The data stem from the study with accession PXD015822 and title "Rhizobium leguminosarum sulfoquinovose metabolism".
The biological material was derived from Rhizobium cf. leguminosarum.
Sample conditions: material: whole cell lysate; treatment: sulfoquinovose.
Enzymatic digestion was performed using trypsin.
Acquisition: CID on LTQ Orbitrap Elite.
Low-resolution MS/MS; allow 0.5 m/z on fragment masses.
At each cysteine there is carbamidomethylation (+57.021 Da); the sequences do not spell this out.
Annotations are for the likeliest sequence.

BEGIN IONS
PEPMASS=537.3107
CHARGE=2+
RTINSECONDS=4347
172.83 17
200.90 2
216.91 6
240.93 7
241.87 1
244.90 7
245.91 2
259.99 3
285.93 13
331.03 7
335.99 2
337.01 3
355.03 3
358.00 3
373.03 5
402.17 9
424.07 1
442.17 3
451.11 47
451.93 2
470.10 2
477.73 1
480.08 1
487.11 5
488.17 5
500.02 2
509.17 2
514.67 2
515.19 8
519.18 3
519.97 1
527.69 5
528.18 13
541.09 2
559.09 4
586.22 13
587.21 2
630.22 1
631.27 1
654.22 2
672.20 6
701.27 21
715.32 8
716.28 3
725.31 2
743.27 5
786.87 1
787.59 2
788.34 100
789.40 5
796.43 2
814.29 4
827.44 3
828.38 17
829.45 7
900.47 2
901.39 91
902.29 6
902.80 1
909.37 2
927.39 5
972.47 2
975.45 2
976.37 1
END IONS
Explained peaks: 788.34 is y8, 901.39 is y9, 451.11 is y9^2, 701.27 is y7, 172.83 is b2, 285.93 is b3, 528.18 is parent-H2O^2, 586.22 is y6, 402.17 is y4, 715.32 is a8, 515.19 is y5, 331.03 is y3, 672.20 is b7, 902.29 is y9 13C, 927.39 is b10, 743.27 is b8, 373.03 is b4, 789.40 is y8 13C, 814.29 is b9, 559.09 is b6, 259.99 is y2, 355.03 is b4-H2O, 725.31 is b8-H2O, 587.21 is y6 13C, 654.22 is b7-H2O, 972.47 is y10
Top hit: TAISDAIAALK 0.99
Mods: none
Monoisotopic mass: 1072.6128 Da
Precursor error: -5.6 ppm
Explained intensity: 78%
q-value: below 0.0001
Order taken from the database: none